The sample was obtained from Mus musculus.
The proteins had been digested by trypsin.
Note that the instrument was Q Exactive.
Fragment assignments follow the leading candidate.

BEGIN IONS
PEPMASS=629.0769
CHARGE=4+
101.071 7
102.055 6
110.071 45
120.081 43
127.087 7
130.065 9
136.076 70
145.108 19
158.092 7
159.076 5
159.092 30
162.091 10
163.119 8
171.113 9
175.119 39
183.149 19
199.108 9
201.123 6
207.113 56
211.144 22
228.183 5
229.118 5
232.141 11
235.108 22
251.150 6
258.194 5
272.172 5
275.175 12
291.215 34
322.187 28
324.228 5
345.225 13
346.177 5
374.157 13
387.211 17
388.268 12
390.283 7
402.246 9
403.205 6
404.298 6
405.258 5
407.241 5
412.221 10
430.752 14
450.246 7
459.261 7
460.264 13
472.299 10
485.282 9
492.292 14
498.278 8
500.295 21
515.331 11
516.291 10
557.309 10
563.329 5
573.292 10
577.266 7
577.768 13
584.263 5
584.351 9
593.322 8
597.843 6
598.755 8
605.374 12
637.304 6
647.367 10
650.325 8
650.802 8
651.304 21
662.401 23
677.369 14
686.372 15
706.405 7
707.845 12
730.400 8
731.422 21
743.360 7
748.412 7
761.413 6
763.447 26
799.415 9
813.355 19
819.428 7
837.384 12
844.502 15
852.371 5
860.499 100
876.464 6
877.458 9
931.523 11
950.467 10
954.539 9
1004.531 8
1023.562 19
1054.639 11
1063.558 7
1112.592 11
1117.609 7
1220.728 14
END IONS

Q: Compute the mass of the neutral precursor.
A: Result 2512.278 Da; calc: (m/z − 1.00728) × 4.

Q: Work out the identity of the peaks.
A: 110.071 is Imm-H, 120.081 is Imm-F, 175.119 is y(1)+, 159.092 is Imm-W, 322.187 is y(2)+, 500.295 is b(3)+, 145.108 is tag ion, 387.211 is b(2)+, 677.369 is y(5)+, 647.367 is b(4)+, 472.299 is a(3)+, 1004.531 is y(8)+, 730.400 is b(5)-H2O+, 819.428 is b(12)++, 158.092 is y(1)-NH3+, 748.412 is b(5)+, 450.246 is y(3)+, 101.071 is Imm-Q, 1117.609 is y(9)+, 876.464 is y(7)+, 563.329 is y(4)+

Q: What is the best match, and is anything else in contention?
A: [iTRAQ4plex]-QNLFTTWSHHLQQANIQFR [secure]

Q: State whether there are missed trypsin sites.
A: Count: 0.